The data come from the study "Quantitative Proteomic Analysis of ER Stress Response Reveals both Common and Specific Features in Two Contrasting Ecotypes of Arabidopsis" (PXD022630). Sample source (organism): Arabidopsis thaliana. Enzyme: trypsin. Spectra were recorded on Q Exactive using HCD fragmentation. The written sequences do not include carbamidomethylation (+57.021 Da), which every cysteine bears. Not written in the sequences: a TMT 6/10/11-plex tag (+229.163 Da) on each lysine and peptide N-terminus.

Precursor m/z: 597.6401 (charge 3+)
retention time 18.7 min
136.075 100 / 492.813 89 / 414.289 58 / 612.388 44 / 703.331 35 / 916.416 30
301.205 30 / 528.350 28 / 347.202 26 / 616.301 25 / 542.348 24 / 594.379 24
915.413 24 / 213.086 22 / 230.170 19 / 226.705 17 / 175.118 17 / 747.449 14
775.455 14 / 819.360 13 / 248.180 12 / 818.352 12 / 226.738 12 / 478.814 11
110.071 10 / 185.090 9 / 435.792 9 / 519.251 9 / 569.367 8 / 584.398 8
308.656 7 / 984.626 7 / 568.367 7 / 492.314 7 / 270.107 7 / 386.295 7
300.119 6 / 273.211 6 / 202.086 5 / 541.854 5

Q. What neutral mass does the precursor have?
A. A neutral mass of 1789.898 Da follows from (m/z − 1.00728) × 3.

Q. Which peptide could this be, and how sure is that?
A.
1. ALPTYTPDSPGDATR: near certain

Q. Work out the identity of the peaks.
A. 136.075 [Imm-Y]; 175.118 [y1]; 185.090 [internal-SP]; 213.086 [internal-PD]; 230.170 [tag ion]; 270.107 [internal-PGD]; 273.211 [a1]; 300.119 [internal-PDS]; 301.205 [b1]; 308.656 [y6++]; 347.202 [y3]; 386.295 [a2]; 414.289 [b2]; 519.251 [y5]; 584.398 [a4]; 594.379 [b4-H2O]; 612.388 [b4]; 616.301 [y6]; 703.331 [y7]; 747.449 [a5]; 775.455 [b5]; 818.352 [y8]; 819.360 [y8 13C]; 915.413 [y9]

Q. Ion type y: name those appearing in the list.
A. y1, y3, y5, y6, y7, y8 and y9.

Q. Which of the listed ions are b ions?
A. b1, b2, b4 and b5.

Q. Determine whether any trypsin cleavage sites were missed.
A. No missed sites.

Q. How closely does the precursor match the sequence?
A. The m/z calculates to 597.6423, so the error is -3.6 ppm.